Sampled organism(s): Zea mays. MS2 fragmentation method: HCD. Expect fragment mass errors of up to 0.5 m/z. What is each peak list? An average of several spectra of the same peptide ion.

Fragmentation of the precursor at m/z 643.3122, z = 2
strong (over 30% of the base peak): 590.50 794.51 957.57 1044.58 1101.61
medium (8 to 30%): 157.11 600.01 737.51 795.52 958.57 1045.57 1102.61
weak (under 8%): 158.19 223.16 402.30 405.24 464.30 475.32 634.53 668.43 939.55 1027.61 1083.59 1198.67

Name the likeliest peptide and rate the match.
SPGSYGFSTNLR [confident, 99%]

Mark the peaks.
794.51 → y7
1101.61 → y10
957.57 → y8
590.50 → y5
1044.58 → y9
157.11 → a2 or y1-H2O
600.01 → y11(2+)
737.51 → y6
795.52 → y7+i
1102.61 → y10+i
958.57 → y8+i
1045.57 → y9+i
464.30 → a5
634.53 → p-H2O(2+)
402.30 → y3
1198.67 → y11
1027.61 → y9-NH3
939.55 → y8-H2O
668.43 → a7

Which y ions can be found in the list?
y3, y5, y6, y7, y8, y9, y10 and y11.

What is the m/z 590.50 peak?
Ion y5 is the peak at m/z 590.50: the last 5 residues (STNLR), charge 1+.